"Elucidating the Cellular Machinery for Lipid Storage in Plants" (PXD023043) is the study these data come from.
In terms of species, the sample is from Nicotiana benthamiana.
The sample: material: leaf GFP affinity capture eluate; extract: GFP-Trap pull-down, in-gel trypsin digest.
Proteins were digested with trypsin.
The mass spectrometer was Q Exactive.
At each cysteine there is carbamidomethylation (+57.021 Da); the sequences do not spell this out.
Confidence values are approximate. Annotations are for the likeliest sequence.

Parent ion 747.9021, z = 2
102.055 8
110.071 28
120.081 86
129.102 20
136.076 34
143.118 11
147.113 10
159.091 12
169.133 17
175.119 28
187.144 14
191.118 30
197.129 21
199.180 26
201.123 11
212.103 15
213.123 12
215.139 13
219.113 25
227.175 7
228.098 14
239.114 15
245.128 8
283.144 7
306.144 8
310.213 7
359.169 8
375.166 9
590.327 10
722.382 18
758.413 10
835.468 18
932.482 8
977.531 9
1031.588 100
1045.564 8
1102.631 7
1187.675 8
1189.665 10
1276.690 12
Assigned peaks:
| m/z | ion |
|---|---|
| 175.119 | y1 |
| 722.382 | y6 |
| 835.468 | y7 |
| 1031.588 | y9 |
| 1102.631 | y10 |
| 1189.665 | y11 |
| 1276.690 | y12 |
| 219.113 | b2 |
| 306.144 | b3 |
| 375.166 | b4-H2O |
| 191.118 | a2 |
| 169.133 | internal-PV-CO |
| 197.129 | internal-PV |
| 201.123 | internal-IS |
| 310.213 | internal-PVI |
| 102.055 | imm(E) |
| 120.081 | imm(F) |
Sequences that fit:
1. AFSSAPVISFAIER (confidence 0.99)
Error: +1.2 ppm; Explained intensity: 57%; Cleavages seen: 7 of 13; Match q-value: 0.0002; Residues the ladder does not order: A1-F2, P6-V7, S9-E13